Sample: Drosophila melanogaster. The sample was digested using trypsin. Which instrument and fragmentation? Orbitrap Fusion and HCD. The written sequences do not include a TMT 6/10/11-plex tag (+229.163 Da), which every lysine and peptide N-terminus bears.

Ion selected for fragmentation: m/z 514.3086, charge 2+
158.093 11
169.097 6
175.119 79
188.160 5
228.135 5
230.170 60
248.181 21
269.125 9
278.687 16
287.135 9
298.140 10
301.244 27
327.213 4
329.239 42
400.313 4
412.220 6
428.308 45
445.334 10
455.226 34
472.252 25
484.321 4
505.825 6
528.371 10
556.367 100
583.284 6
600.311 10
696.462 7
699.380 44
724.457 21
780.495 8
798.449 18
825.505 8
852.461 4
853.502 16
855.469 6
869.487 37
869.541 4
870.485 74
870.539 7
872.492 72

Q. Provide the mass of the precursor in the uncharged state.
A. Evaluating 2 × (m/z − 1.00728) gives 1026.603 Da.

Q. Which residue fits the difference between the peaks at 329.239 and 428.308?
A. Delta = 99.069; match: valine (V) (residue mass 99.068).

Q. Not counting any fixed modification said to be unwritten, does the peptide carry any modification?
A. No, there is none to report.

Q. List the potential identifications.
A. VVQPAER
Est. probability: 99%

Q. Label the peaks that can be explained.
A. {"175.119": "y1", "472.252": "y4", "600.311": "y5", "699.380": "y6", "329.239": "b1", "428.308": "b2", "556.367": "b3", "724.457": "b5", "853.502": "b6", "158.093": "y1-NH3", "287.135": "y2-NH3", "455.226": "y4-NH3", "583.284": "y5-NH3", "301.244": "a1", "400.313": "a2", "528.371": "a3", "696.462": "a5", "825.505": "a6", "169.097": "internal PA", "228.135": "internal VQ", "298.140": "internal PAE", "230.170": "tag ion"}

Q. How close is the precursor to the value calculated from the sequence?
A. The mass error is +0.2 ppm, as the calculated m/z is 514.3085.

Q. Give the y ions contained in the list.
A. y1, y4, y5 and y6.

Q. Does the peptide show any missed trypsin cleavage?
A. Missed cleavages: none.